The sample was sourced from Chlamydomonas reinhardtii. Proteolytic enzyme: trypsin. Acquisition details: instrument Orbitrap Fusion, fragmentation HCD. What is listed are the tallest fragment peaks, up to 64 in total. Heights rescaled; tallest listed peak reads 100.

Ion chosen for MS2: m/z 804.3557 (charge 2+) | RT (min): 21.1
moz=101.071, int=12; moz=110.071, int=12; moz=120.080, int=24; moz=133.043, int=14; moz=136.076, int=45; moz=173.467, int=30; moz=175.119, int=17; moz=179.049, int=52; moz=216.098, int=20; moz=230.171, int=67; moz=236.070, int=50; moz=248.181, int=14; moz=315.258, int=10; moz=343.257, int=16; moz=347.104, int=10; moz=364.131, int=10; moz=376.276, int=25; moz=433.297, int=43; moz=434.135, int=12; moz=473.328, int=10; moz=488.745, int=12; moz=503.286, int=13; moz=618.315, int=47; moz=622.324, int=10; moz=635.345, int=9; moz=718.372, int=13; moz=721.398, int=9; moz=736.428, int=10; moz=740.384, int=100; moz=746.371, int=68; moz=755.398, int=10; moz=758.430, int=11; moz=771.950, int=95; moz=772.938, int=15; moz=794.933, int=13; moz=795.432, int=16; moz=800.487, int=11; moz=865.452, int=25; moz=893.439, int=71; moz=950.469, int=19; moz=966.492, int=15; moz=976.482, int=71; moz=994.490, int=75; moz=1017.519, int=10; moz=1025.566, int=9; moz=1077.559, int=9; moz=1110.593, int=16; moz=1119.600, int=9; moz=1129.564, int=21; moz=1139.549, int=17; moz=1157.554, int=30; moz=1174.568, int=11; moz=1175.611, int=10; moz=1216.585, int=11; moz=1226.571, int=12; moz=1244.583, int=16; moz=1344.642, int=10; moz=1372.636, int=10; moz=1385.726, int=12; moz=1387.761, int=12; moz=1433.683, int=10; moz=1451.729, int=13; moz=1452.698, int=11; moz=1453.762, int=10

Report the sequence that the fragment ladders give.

The precursor at m/z 804.3557, charge 2+, has a neutral mass of 1606.697 Da.

y series, read from the C-terminus, starting from water plus a proton (19.018):
y1 179.049: +160.031 = C(+57.02)
y2 236.070: +57.021 = G
y3 364.131: +128.061 = Q
Whole peptide (MH+) minus the last y ion: 1243.57 = an unread stretch

b fragments, read from the N-terminus, starting with one proton (1.007):
b1 343.257: +342.250 = L/I with the terminal +229.16
b2 503.286: +160.029 = C(+57.02)
b3 618.315: +115.029 = D
b4 746.371: +128.056 = Q
b5 893.439: +147.068 = F
b6 994.490: +101.051 = T
b7 1157.554: +163.064 = Y
b8 1244.583: +87.029 = S
b9 1372.636: +128.053 = Q
Step from the last b ion to MH+ less water: 217.06 = possibly C(+57.02) + G

The peptide comes out as (tmt)-IC(cam)DQFTYSQGC(cam), calculated mass 1606.696 Da. The mass differences alone cannot distinguish L from I.

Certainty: 0.99
Annotation:
immonium Q	101.071
immonium F	120.080
immonium C(cam)	133.043
immonium Y	136.076
y1	179.049
internal SQ	216.098
cleaved tag	230.171
y2	236.070
a1	315.258
b1	343.257
y3-NH3	347.104
y3	364.131
y4-NH3	434.135
b2	503.286
b3	618.315
b4	746.371
a5	865.452
b5	893.439
a6	966.492
b6-H2O	976.482
b6	994.490
a7	1129.564
b7-H2O	1139.549
b7	1157.554
a8	1216.585
b8-H2O	1226.571
b8	1244.583
a9	1344.642
b9	1372.636